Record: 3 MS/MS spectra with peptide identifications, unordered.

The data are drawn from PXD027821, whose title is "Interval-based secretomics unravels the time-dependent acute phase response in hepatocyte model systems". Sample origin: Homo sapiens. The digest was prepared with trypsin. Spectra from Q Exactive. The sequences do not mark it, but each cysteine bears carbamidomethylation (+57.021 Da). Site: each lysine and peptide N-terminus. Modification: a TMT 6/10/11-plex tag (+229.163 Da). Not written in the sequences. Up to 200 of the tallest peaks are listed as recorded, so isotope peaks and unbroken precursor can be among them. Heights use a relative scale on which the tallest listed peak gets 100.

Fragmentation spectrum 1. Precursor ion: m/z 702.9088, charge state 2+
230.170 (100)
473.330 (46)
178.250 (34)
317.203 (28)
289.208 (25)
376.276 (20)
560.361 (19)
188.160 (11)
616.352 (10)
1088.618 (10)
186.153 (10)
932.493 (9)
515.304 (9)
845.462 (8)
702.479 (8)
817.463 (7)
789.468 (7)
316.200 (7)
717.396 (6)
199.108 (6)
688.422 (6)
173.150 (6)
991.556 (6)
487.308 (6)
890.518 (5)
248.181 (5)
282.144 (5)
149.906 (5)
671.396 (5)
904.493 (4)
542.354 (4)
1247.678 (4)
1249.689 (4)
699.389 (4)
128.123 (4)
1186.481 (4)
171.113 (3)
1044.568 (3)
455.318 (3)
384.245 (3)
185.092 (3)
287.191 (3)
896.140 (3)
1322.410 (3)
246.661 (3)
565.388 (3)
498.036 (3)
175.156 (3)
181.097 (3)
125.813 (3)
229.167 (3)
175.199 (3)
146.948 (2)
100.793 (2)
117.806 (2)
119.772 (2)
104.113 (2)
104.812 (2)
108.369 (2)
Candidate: SPTTTQSPK - secure, 99%
From protein: E3 ubiquitin-protein ligase TRIP12 (TRIP12, Q14669)
Fragment ions:
128.123  reporter ion
171.113  int. PT-CO
181.097  int. PT-H2O
185.092  int. SP
199.108  int. PT
230.170  cleaved tag
289.208  a1
317.203  b1
376.276  y1
455.318  y2-H2O
473.330  y2
487.308  a3
515.304  b3
542.354  y3-H2O
560.361  y3
616.352  b4
671.396  y4-NH3
688.422  y4
699.389  b5-H2O
717.396  b5
789.468  y5
817.463  a6
845.462  b6
890.518  y6
904.493  a7
932.493  b7
991.556  y7
1088.618  y8

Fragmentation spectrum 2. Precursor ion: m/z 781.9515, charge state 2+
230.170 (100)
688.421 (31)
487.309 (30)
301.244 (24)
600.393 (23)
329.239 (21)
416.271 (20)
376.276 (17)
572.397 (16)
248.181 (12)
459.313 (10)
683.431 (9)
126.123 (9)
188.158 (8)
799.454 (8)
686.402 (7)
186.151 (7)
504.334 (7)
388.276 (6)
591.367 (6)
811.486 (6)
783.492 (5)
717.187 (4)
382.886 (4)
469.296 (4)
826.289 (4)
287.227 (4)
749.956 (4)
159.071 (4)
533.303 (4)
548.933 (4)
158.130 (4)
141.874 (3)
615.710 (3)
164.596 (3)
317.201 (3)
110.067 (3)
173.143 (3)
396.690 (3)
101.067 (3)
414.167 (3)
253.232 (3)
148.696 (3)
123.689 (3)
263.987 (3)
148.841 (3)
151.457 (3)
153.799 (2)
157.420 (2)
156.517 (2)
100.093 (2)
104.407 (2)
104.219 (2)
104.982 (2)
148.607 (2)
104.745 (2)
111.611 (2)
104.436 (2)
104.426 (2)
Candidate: VSALM[Oxidation]QPSQK - secure, 99%
From protein: Tensin-3 (TNS3, Q68CZ2)
Fragment ions:
126.123  reporter ion
230.170  cleaved tag
301.244  a1
329.239  b1
376.276  y1
388.276  a2
416.271  b2
459.313  a3
469.296  b3-H2O
487.309  b3
504.334  y2
572.397  a4
591.367  y3
600.393  b4
683.431  b5-CH4SO
688.421  y4
749.956  p-CH4SO^2
799.454  y5-NH3
811.486  b6-CH4SO

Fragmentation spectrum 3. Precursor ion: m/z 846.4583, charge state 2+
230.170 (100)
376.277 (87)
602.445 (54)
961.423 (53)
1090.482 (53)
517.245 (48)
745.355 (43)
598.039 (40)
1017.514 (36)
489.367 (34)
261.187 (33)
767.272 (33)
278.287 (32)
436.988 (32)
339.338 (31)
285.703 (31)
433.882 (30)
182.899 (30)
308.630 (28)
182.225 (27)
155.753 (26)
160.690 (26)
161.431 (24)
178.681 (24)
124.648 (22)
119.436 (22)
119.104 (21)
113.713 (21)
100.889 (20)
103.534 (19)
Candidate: DGDLDTDELLK - secure, 99%
From protein: Histone-lysine N-methyltransferase 2D (KMT2D, O14686)
Fragment ions:
230.170  cleaved tag
376.277  y1
489.367  y2
517.245  b3
602.445  y3
745.355  b5
961.423  b7
1090.482  b8